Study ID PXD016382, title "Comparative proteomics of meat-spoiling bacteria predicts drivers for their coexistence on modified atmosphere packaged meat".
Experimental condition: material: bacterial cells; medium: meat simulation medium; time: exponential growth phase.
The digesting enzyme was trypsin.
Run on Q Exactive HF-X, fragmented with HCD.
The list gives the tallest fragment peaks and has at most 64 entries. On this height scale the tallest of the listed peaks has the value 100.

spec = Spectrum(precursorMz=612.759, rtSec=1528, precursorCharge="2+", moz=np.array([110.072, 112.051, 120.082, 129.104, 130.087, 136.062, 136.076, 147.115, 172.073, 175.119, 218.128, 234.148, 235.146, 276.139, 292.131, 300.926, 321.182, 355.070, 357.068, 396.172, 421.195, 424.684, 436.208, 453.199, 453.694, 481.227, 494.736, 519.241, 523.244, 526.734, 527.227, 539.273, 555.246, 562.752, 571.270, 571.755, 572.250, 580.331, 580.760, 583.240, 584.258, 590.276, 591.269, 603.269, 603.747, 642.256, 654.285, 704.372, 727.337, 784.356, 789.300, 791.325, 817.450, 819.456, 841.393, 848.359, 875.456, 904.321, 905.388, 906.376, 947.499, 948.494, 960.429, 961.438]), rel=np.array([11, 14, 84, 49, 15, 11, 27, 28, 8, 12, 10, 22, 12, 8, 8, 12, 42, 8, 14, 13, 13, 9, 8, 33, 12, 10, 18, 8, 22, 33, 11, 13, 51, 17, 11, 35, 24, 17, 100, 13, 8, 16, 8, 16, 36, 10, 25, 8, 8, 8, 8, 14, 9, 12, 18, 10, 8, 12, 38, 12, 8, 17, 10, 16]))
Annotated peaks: 147.115 -> y1 +K | 234.148 -> y2 +S | 321.182 -> y3 +S | 436.208 -> y4 +D | 583.240 -> y5 +M[Oxidation] | 654.285 -> y6 +A | 791.325 -> y7 +H | 396.172 -> y7++ | 848.359 -> y8 +G | 424.684 -> y8++ | 905.388 -> y9 +G | 453.199 -> y9++ | 526.734 -> y10++ +F | 555.246 -> y11++ +G | 642.256 -> b7 | 789.300 -> b8 +M[Oxidation] | 904.321 -> b9 +D | 129.104 -> y1-H2O | 130.087 -> y1-NH3 | 841.393 -> y9-CH4SO | 421.195 -> y9-CH4SO++ | 494.736 -> y10-CH4SO++ | 523.244 -> y11-CH4SO++ | 292.131 -> a3 | 580.760 -> precursor-CH4SO++ | 603.747 -> precursor-H2O++ | 110.072 -> immonium H | 120.082 -> immonium F
Peptide candidates:
- N[Deamidated]GFGGHAM[Oxidation]DSSK, probability 98%
Molecular formula: C49H73N15O20S | Theoretical neutral mass: 1223.4877 Da | Bond coverage: 11 of 11 | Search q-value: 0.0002 | Protein match: Decarboxylating 6-phosphogluconate dehydrogenase (gnd, A0AB35G114) | Residues: 291-302 | Protein's organism: Leuconostoc gelidum | Precursor neutral mass: 1223.503 Da